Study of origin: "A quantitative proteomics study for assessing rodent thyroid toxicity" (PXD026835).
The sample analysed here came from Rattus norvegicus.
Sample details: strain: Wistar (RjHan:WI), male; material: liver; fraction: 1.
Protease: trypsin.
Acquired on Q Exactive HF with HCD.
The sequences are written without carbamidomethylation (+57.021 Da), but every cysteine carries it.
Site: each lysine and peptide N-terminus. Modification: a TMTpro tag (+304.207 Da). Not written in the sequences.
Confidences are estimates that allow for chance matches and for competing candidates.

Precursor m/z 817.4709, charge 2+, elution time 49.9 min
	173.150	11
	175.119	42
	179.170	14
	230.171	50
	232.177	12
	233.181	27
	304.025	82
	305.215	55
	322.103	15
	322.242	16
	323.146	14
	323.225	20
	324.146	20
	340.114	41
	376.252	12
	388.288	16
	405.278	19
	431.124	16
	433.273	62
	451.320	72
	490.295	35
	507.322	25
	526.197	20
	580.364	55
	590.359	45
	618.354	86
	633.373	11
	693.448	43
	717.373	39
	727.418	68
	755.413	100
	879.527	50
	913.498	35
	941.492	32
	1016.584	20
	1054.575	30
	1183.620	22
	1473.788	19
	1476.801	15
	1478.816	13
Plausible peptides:
- QGQHWLEK 99%
Modified residues: only the fixed ones; Chemical formula: C62[13C]14H118N16[15N]4O19; Monoisotopic mass: 1632.9233 Da; Mass error: +2.4 ppm; Backbone bonds with an ion: 7 of 7; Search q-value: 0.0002; Order not fixed by the main ion series: none
Assigned peaks:
305.215,tag ion
323.146,internal GQH
324.146,internal HW
405.278,a1
433.273,b1
451.320,y1
490.295,b2
580.364,y2
590.359,a3
618.354,b3
693.448,y3
727.418,a4
755.413,b4
879.527,y4
913.498,a5
941.492,b5
1016.584,y5
1054.575,b6
1183.620,b7